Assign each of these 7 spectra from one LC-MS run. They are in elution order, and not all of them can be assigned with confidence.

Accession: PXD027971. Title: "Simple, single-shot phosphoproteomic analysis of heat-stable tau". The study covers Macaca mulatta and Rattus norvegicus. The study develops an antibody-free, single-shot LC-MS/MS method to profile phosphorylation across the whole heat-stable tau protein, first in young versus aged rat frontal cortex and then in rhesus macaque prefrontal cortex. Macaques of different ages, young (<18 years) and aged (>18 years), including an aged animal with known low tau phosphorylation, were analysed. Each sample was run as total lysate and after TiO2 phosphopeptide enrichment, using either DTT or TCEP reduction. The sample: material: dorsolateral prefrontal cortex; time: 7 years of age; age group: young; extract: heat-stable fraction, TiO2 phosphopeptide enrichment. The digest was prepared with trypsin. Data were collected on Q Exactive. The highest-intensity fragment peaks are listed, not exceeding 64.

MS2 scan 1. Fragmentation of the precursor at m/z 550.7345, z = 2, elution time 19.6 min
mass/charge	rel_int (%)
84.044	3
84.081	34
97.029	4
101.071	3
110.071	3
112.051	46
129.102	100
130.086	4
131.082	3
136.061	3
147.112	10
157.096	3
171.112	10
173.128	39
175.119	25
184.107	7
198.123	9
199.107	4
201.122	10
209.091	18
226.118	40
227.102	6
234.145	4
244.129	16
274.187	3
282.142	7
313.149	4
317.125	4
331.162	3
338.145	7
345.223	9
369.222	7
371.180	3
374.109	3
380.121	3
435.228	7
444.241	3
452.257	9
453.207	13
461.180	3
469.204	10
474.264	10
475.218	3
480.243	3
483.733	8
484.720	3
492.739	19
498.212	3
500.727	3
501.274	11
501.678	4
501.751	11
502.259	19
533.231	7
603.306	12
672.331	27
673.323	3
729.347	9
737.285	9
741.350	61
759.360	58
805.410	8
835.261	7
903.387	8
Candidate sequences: {"DKSS[Phospho]EEAVR": "95%"}
Bond coverage: 7 of 8 | Neutral mass: 1099.454 Da | Order taken from the database: D1-K2
Annotated peaks: 175.119 y1, 274.187 y2, 345.223 y3, 474.264 y4, 603.306 y5, 244.129 b2, 331.162 b3, 672.331 y6-H3PO4, 759.360 y7-H3PO4, 226.118 b2-H2O, 227.102 b2-NH3, 313.149 b3-H2O, 84.044 imm(E-H2O), 84.081 imm(K-NH3)

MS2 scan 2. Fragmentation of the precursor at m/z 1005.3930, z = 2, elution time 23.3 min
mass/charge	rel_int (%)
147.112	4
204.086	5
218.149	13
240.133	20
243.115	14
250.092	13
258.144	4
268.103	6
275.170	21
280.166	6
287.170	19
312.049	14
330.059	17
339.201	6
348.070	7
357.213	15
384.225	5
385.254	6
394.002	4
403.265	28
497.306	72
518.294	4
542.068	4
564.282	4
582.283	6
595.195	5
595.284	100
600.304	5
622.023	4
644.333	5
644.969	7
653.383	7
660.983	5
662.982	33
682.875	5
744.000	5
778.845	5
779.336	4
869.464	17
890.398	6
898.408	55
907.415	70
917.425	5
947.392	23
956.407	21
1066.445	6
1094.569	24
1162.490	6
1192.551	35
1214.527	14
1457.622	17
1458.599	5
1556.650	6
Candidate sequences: {"EKVGGEGGS[Phospho]EEEGS[Phospho]DKGAK": "99%"}
Bond coverage: 7 of 18 | Neutral mass: 2008.771 Da | Order taken from the database: E1-K2, G4-S14
Annotated peaks: 147.112 y1, 218.149 y2, 275.170 y3, 403.265 y4, 518.294 y5, 258.144 b2, 357.213 b3, 385.254 y4-H2O, 644.333 y7-H3PO4, 240.133 b2-H2O, 339.201 b3-H2O, 582.283 b6-H2O, 956.407 parent-H3PO4²⁺

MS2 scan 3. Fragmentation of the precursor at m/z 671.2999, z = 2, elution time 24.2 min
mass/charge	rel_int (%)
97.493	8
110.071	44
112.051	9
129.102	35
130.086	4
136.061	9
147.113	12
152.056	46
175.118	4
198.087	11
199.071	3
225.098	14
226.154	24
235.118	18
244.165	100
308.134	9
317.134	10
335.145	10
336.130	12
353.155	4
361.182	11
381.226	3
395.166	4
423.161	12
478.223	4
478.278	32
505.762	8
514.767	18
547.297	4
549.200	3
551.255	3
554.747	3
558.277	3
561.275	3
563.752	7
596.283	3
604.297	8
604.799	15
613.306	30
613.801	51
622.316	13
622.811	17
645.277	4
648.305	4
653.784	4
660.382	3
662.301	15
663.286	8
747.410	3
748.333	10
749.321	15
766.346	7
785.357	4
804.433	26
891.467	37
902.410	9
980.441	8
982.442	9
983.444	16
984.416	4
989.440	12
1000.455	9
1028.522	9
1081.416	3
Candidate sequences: {"QSHSGSIS[Phospho]PHPK": "99%"}
Bond coverage: 8 of 11 | Neutral mass: 1340.585 Da | Order taken from the database: Q1-S2, G5-I7
Annotated peaks: 147.113 y1, 244.165 y2, 381.226 y3, 478.278 y4, 645.277 y5, 902.410 y8, 989.440 y9, 563.752 y10²⁺, 353.155 b3, 129.102 y1-H2O, 130.086 y1-NH3, 226.154 y2-H2O, 547.297 y5-H3PO4, 660.382 y6-H3PO4, 747.410 y7-H3PO4, 804.433 y8-H3PO4, 891.467 y9-H3PO4, 1028.522 y10-H3PO4, 514.767 y10-H3PO4²⁺, 554.747 y10-H2O²⁺, 558.277 y11-H3PO4²⁺, 198.087 b2-H2O, 199.071 b2-NH3, 335.145 b3-H2O, 336.130 b3-NH3, 423.161 b4-NH3, 766.346 b8-H3PO4, 1000.455 b10-H3PO4, 1081.416 b10-NH3, 622.316 parent-H3PO4²⁺, 662.301 parent-H2O²⁺, 225.098 internal-SH, 235.118 internal-PH, 110.071 imm(H)

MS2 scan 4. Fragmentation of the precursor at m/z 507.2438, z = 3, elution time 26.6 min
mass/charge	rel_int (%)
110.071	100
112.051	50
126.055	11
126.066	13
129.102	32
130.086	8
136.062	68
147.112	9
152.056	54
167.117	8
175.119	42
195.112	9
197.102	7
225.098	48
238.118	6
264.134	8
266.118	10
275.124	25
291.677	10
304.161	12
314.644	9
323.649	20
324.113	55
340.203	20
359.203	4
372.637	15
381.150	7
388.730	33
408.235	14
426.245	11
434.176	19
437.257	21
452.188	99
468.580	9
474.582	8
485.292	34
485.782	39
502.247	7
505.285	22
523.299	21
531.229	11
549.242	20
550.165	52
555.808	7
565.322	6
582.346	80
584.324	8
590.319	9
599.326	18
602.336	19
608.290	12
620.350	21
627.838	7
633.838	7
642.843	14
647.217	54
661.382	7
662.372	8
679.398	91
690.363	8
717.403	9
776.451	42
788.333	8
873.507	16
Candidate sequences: {"HSSS[Phospho]APPPPPPGRR": "80%", "HSS[Phospho]SAPPPPPPGRR": "15%"}
Neutral mass: 1518.710 Da
Annotated peaks (first sequence): 175.119 y1, 485.292 y4, 582.346 y5, 291.677 y5²⁺, 679.398 y6, 340.203 y6²⁺, 776.451 y7, 388.730 y7²⁺, 873.507 y8, 437.257 y8²⁺, 485.782 y9²⁺, 225.098 b2, 550.165 b5, 647.217 b6, 324.113 b6²⁺, 372.637 b7²⁺, 565.322 y5-NH3, 662.372 y6-NH3, 555.808 y11-H3PO4²⁺, 599.326 y12-H3PO4²⁺, 642.843 y13-H3PO4²⁺, 381.150 b4-H3PO4, 452.188 b5-H3PO4, 549.242 b6-H3PO4, 275.124 b6-H3PO4²⁺, 323.649 b7-H3PO4²⁺, 197.102 a2, 474.582 parent-H3PO4³⁺, 167.117 internal-PP-CO, 195.112 internal-PP, 408.235 internal-PPGR, 505.285 internal-PPPGR, 602.336 internal-PPPPGR, 110.071 imm(H)

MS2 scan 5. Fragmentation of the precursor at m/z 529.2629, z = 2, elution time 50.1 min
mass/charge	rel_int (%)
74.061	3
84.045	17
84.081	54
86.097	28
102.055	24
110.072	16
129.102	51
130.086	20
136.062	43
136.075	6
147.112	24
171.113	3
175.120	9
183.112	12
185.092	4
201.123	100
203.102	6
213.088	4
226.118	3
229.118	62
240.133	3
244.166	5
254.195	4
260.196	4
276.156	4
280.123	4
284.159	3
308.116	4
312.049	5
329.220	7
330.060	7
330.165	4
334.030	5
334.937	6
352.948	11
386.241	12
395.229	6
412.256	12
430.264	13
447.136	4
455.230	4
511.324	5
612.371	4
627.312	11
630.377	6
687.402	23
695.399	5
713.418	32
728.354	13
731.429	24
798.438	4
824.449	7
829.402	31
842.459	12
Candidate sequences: {"VETTVTS[Phospho]LK": "85%", "VETTVT[Phospho]SLK": "10%"}
Bond coverage: 5 of 8 | Neutral mass: 1056.511 Da | Order taken from the database: V1-E2, V5-S7
Annotated peaks (first sequence): 147.112 y1, 260.196 y2, 627.312 y5, 728.354 y6, 829.402 y7, 229.118 b2, 330.165 b3, 129.102 y1-H2O, 130.086 y1-NH3, 329.220 y3-H3PO4, 430.264 y4-H3PO4, 630.377 y6-H3PO4, 731.429 y7-H3PO4, 201.123 a2, 185.092 internal-TT-H2O, 203.102 internal-TT, 84.045 imm(E-H2O), 84.081 imm(K-NH3), 86.097 imm(L/I), 102.055 imm(E)

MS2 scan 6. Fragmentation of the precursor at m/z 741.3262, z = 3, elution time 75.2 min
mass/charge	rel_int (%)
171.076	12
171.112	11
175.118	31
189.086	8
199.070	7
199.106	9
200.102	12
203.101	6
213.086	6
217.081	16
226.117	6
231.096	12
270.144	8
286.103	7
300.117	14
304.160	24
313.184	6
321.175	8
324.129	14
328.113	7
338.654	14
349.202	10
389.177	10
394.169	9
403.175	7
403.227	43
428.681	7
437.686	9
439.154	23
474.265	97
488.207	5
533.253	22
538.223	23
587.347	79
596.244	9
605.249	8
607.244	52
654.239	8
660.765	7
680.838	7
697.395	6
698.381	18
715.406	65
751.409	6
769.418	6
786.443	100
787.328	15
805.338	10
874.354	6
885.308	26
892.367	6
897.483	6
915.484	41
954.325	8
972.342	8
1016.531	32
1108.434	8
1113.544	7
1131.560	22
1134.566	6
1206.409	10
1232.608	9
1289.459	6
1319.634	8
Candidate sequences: {"DAHDVS[Phospho]PTSTDTEAQLAVER": "99%"}
Bond coverage: 15 of 19 | Neutral mass: 2220.957 Da | Order taken from the database: D1-H3, S6-T8
Annotated peaks: 175.118 y1, 304.160 y2, 403.227 y3, 474.265 y4, 587.347 y5, 715.406 y6, 786.443 y7, 915.484 y8, 1016.531 y9, 1131.560 y10, 1232.608 y11, 1319.634 y12, 324.129 b3, 439.154 b4, 538.223 b5, 654.239 b12²⁺, 697.395 y6-H2O, 698.381 y6-NH3, 349.202 y6-H2O²⁺, 769.418 y7-NH3, 1113.544 y10-H2O, 607.244 b6-H3PO4, 805.338 b8-H3PO4, 885.308 b8-H2O, 403.175 b8-H3PO4²⁺, 892.367 b9-H3PO4, 972.342 b9-H2O, 1289.459 b12-H2O, 605.249 b12-H3PO4²⁺, 171.076 internal-TS-H2O, 171.112 internal-AV, 189.086 internal-TS, 199.070 internal-TD-H2O, 199.106 internal-PT, 200.102 internal-AQ, 203.101 internal-TE-CO, 213.086 internal-TE-H2O, 217.081 internal-TD, 231.096 internal-TE, 313.184 internal-AQL

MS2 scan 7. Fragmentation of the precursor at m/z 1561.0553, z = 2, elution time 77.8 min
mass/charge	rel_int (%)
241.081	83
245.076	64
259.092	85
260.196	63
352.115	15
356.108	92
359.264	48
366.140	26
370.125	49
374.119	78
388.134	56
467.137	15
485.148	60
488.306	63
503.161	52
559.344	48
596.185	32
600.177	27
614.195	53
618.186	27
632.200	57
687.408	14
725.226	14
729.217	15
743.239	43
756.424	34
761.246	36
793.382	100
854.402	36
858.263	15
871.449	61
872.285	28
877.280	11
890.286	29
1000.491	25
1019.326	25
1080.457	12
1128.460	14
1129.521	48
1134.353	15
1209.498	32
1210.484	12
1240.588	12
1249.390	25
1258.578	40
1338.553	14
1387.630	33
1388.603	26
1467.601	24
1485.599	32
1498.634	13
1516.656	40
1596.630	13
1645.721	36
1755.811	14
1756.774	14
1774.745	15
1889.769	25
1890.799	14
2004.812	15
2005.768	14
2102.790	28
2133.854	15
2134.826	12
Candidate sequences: {"EEDEEEEEDDEEEEEEEDS[Phospho]QAEVLK": "99%"}
Bond coverage: 16 of 24 | Neutral mass: 3120.096 Da | Order taken from the database: E14-D18, L24-K25
Annotated peaks: 260.196 y2, 359.264 y3, 488.306 y4, 559.344 y5, 687.408 y6, 854.402 y7, 1485.599 y12, 2102.790 y17, 259.092 b2, 374.119 b3, 503.161 b4, 632.200 b5, 761.246 b6, 890.286 b7, 1019.326 b8, 1134.353 b9, 1249.390 b10, 756.424 y7-H3PO4, 871.449 y8-H3PO4, 1000.491 y9-H3PO4, 1080.457 y9-H2O, 1129.521 y10-H3PO4, 1209.498 y10-H2O, 1210.484 y10-NH3, 1258.578 y11-H3PO4, 1338.553 y11-H2O, 1387.630 y12-H3PO4, 1467.601 y12-H2O, 1516.656 y13-H3PO4, 1596.630 y13-H2O, 1645.721 y14-H3PO4, 1774.745 y15-H3PO4, 1889.769 y16-H3PO4, 2004.812 y17-H3PO4, 2133.854 y18-H3PO4, 241.081 b2-H2O, 356.108 b3-H2O, 485.148 b4-H2O, 614.195 b5-H2O, 743.239 b6-H2O, 872.285 b7-H2O, 245.076 internal-ED, 370.125 internal-EEE-H2O, 388.134 internal-EEE